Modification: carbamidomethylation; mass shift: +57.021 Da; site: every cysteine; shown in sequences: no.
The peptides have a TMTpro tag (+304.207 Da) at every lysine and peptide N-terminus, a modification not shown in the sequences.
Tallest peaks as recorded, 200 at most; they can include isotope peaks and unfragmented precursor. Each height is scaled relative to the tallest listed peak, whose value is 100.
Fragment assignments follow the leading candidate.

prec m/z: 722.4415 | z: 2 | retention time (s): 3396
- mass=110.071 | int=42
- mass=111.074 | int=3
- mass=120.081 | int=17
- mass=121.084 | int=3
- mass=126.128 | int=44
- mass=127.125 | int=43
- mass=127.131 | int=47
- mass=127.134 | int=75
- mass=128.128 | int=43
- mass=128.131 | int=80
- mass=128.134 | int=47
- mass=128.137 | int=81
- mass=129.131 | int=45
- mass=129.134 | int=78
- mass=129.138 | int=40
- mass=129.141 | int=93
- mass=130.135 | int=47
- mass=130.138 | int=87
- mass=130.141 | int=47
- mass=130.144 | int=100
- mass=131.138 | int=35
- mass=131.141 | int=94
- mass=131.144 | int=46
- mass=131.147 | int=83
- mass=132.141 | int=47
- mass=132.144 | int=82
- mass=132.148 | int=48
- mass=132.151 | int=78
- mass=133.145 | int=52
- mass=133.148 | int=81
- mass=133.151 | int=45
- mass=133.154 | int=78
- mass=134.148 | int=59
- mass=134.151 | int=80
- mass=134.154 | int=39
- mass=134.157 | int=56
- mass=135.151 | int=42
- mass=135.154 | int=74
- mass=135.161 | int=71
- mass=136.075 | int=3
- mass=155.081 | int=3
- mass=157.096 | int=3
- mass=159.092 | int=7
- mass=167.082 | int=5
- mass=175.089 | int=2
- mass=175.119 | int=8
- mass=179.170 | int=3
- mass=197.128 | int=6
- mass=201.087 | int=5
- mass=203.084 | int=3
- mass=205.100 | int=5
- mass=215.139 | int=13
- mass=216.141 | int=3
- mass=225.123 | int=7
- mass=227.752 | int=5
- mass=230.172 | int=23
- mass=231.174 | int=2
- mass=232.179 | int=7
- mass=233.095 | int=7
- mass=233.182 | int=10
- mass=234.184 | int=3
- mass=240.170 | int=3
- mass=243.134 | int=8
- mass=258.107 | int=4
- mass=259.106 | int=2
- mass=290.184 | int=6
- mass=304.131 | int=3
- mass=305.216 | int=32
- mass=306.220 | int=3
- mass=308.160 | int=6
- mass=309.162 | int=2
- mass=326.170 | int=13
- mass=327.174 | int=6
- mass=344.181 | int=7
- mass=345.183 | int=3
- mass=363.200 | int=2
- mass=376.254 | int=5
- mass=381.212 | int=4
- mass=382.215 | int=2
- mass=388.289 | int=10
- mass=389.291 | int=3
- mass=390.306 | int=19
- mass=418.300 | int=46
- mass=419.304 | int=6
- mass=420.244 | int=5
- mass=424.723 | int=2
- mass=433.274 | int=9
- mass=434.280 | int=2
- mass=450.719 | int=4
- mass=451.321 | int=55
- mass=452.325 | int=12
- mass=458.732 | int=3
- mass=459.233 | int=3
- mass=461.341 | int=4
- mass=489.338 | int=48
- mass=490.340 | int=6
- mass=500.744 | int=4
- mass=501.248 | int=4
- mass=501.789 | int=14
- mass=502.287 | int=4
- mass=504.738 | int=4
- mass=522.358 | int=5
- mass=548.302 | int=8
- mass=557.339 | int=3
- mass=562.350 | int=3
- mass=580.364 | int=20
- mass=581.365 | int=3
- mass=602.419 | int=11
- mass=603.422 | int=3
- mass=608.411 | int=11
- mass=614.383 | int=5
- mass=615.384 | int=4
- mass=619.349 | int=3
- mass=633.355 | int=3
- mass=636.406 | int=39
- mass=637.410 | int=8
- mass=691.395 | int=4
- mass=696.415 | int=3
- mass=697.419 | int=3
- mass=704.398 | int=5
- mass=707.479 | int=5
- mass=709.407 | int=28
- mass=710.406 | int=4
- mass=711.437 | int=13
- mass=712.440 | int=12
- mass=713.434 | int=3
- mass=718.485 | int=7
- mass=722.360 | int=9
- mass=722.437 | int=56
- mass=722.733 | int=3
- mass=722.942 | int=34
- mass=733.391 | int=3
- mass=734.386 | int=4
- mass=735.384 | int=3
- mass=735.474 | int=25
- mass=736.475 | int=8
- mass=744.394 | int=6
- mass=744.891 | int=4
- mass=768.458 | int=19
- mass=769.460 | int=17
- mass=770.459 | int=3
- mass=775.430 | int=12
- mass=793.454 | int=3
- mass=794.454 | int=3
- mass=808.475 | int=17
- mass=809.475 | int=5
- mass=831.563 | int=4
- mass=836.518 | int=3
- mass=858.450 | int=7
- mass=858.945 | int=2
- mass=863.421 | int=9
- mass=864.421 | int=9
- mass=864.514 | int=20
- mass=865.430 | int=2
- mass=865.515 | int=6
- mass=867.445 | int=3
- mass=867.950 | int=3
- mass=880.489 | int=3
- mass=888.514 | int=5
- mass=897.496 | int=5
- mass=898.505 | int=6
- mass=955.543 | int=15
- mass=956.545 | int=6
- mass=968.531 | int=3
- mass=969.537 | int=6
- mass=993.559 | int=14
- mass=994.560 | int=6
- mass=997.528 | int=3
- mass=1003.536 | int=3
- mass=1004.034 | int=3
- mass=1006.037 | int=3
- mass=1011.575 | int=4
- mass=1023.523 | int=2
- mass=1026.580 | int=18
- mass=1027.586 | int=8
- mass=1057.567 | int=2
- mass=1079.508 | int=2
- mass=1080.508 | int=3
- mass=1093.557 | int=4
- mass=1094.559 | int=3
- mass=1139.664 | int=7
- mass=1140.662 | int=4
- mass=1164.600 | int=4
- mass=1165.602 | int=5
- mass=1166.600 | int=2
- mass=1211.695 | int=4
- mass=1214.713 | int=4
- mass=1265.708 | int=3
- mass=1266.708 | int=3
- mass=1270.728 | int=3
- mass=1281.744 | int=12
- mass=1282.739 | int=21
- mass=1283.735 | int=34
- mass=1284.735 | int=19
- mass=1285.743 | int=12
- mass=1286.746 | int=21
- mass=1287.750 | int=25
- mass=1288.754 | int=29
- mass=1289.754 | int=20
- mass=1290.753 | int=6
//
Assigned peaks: 451.32 = y(1)+ +K, 580.36 = y(2)+ +E, 709.41 = y(3)+ +E, 808.48 = y(4)+ +V, 955.54 = y(5)+ +F, 1026.58 = y(6)+ +A, 418.30 = b(1)+ +L, 489.34 = b(2)+ +A, 636.41 = b(3)+ +F, 735.47 = b(4)+ +V, 864.51 = b(5)+ +E, 993.56 = b(6)+ +E, 562.35 = y(2)-H2O+, 691.40 = y(3)-H2O+, 390.31 = a(1)+, 461.34 = a(2)+, 608.41 = a(3)+, 707.48 = a(4)+, 836.52 = a(5)+, 713.43 = precursor-H2O++, 722.44 = precursor++, 120.08 = immonium F, 305.22 = tag ion, 126.13 = tag reporter, 127.13 = tag reporter, 127.13 = tag reporter, 127.13 = tag reporter, 128.13 = tag reporter, 128.13 = tag reporter, 128.13 = tag reporter, 128.14 = tag reporter, 129.13 = tag reporter, 129.13 = tag reporter, 129.14 = tag reporter, 129.14 = tag reporter, 130.14 = tag reporter, 130.14 = tag reporter, 130.14 = tag reporter, 130.14 = tag reporter, 131.14 = tag reporter, 131.14 = tag reporter, 131.14 = tag reporter, 131.15 = tag reporter, 132.14 = tag reporter, 132.14 = tag reporter, 132.15 = tag reporter, 132.15 = tag reporter, 133.15 = tag reporter, 133.15 = tag reporter, 133.15 = tag reporter, 133.15 = tag reporter, 134.15 = tag reporter, 134.15 = tag reporter, 134.15 = tag reporter, 134.16 = tag reporter, 135.15 = tag reporter, 135.15 = tag reporter, 135.16 = tag reporter, 121.08 = immonium F isotope, 306.22 = tag ion isotope, 419.30 = b(1)+ isotope, 452.33 = y(1)+ isotope, 490.34 = b(2)+ isotope, 581.37 = y(2)+ isotope, 637.41 = b(3)+ isotope, 710.41 = y(3)+ isotope, 722.94 = precursor++ isotope, 736.48 = b(4)+ isotope, 809.48 = y(4)+ isotope, 865.52 = b(5)+ isotope, 956.55 = y(5)+ isotope, 994.56 = b(6)+ isotope, 1027.59 = y(6)+ isotope
Putative peptide: LAFVEEK
Certainty: 0.99
Lower-ranked matches: n/a
Modifications: only the fixed ones
Calculated monoisotopic mass: 1442.8630 Da
Backbone bonds with an ion: 6 of 6
Taxon: Homo sapiens
Residues whose order the peaks leave open: none

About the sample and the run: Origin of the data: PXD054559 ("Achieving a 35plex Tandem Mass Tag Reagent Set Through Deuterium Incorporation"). Species: Homo sapiens. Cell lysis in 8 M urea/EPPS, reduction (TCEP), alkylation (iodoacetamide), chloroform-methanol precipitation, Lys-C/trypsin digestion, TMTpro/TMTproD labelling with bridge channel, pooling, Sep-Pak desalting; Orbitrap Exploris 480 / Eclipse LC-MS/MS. Enzyme used for proteolysis: trypsin. Acquired with HCD fragmentation.